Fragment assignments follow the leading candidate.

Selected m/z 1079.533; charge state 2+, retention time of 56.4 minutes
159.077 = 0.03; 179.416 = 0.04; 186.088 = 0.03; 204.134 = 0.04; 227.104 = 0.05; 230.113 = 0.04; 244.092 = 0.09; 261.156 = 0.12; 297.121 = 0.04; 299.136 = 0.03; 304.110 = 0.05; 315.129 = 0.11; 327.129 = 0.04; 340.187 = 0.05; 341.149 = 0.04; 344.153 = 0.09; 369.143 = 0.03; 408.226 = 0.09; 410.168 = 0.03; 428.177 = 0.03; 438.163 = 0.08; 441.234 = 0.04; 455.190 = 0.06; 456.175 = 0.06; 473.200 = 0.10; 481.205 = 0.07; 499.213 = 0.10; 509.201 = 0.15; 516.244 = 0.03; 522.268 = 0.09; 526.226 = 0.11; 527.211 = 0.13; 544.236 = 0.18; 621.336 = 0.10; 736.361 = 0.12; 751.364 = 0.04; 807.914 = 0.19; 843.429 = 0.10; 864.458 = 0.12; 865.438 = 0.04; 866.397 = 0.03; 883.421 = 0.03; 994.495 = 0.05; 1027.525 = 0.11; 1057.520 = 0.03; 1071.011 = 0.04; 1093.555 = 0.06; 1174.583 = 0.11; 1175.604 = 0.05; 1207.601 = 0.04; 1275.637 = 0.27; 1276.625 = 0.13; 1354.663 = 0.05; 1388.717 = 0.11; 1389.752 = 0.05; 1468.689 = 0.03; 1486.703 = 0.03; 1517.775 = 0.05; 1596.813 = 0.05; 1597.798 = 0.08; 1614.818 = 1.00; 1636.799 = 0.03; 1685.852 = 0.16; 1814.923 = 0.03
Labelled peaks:
159.077  b2
186.088  int. AN
204.134  y2
227.104  int. PE
230.113  b3
244.092  int. NE
261.156  y3
297.121  int. ANE-18
315.129  int. ANE
327.129  b4-17
340.187  int. PEI
344.153  b4
408.226  y4
441.234  int. PEIT
455.190  b5-18
456.175  b5-17
473.200  b5
516.244  a6
522.268  y5
526.226  b6-18
527.211  b6-17
544.236  b6
621.336  y6
736.361  y7
751.364  int. PEITFY
807.914  y14^2+
843.429  y15^2+
864.458  y8
866.397  b9-17
883.421  b9
1027.525  y9
1071.011  precursor-17^2+
1174.583  y10
1275.637  y11
1388.717  y12
1517.775  y13
1596.813  y14-18
1597.798  y14-17
1614.818  y14
1636.799  b15
1685.852  y15
Proposed sequence: TGANEAPEITFYKDVNFGGK
Conf.: probable, 90%
Theoretical neutral mass: 2157.0378 Da; Matched intensity: 78%; Bond coverage: 17 of 19; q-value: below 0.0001; Observed mass: 2157.051 Da

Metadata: Source organism: Maribacter sp. MAR_2009_72. Conditions of this sample: strain: MAR_2009_72 (DSM 29384); material: cells; medium: HaHa_100V with 0.3 g/L casamino acids; treatment: galactose; dose: 2 g/L; time: harvest at OD600 0.25. Digestion of the proteins employed trypsin. Instrument used: Q Exactive HF. Fragmentation used: HCD.